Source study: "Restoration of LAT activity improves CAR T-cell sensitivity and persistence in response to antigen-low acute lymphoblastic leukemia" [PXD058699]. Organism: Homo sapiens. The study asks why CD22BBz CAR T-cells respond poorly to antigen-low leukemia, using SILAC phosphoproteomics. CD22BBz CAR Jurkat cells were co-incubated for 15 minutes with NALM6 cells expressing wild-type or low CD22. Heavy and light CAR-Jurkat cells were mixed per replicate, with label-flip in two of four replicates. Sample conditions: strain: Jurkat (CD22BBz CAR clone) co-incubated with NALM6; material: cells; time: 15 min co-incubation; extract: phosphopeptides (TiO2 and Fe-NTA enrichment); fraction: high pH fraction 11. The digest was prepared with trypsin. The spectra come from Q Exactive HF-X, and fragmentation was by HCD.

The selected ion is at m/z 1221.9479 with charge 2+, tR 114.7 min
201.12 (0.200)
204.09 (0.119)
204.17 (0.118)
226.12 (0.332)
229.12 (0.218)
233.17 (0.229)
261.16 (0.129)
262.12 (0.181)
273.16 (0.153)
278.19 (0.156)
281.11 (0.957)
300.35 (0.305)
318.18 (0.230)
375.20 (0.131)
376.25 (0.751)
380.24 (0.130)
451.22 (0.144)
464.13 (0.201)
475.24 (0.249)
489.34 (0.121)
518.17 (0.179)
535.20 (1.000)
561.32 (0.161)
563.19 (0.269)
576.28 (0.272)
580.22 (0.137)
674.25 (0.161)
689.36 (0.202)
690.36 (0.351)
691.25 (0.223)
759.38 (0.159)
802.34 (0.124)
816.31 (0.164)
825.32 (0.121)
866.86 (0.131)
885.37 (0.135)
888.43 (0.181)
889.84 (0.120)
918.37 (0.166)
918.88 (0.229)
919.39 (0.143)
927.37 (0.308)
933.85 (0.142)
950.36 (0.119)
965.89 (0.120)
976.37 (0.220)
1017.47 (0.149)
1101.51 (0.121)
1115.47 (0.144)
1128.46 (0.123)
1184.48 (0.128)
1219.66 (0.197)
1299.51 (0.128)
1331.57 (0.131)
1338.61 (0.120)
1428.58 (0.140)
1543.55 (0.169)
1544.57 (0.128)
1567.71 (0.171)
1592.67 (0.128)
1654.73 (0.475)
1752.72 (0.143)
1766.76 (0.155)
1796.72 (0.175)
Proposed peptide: VEAK(+4)EES(ph)EES(ph)DEDM(ox)GFGLFD
Reliability: confident, 99%
Could also be: nothing close
Modified residues: a SILAC label on K4, phosphorylation on S7, phosphorylation on S10 and oxidation on M14
Elemental formula: C95H137[2H]4N21O48P2S
Calculated mass: 2441.8685 Da
Error: +5.2 ppm
Bond coverage: 6 of 19
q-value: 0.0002
Neutral mass: 2441.881 Da
Annotated peaks: 281.11 -> y(2)+, 451.22 -> y(4)+, 802.34 -> y(7)+, 229.12 -> b(2)+, 561.32 -> b(5)+, 690.36 -> b(6)+, 759.38 -> b(7)-H3PO4+, 888.43 -> b(8)-H3PO4+, 1017.47 -> b(9)-H3PO4+, 1184.48 -> b(10)-H3PO4+, 1299.51 -> b(11)-H3PO4+, 1543.55 -> b(13)-H3PO4+, 976.37 -> b(17)-H3PO4++, 201.12 -> a(2)+, 262.12 -> int(GFG), 318.18 -> int(FGL), 375.20 -> int(GFGL)